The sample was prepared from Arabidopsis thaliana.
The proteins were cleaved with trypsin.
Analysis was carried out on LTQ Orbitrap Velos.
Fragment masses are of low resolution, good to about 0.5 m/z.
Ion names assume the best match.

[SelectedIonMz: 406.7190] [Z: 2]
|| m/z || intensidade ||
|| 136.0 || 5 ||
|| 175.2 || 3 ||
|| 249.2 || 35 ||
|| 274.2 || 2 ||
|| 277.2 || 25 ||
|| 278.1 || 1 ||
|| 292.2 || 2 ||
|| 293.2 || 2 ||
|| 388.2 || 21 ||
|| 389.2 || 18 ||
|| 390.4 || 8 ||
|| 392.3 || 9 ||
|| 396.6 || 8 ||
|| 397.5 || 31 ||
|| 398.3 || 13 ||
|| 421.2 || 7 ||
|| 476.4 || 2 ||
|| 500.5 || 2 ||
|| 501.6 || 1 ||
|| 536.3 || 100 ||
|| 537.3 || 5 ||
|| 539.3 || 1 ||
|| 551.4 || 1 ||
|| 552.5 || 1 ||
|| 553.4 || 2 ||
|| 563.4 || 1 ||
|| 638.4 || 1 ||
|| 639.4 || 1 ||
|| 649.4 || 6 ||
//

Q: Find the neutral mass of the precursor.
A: In daltons, 811.423, from (m/z − 1.00728) × 2.

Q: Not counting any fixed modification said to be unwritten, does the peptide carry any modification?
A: Nope.

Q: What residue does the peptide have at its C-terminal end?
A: It is glycine (G).

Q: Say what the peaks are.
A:
- y3 +SNG, 277.2
- b4, 536.3
- p-H2O^2, 397.5

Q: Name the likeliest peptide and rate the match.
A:
1. FKFLSNG (confidence 85%)

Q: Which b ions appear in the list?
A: b4.

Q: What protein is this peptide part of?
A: Probable methyltransferase PMT19 (At2g43200, Q9ZW75), residues 459 to 465 (not unique: other genes encoding it, 1).

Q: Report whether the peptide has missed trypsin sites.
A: 1, on the C-terminal side of K2.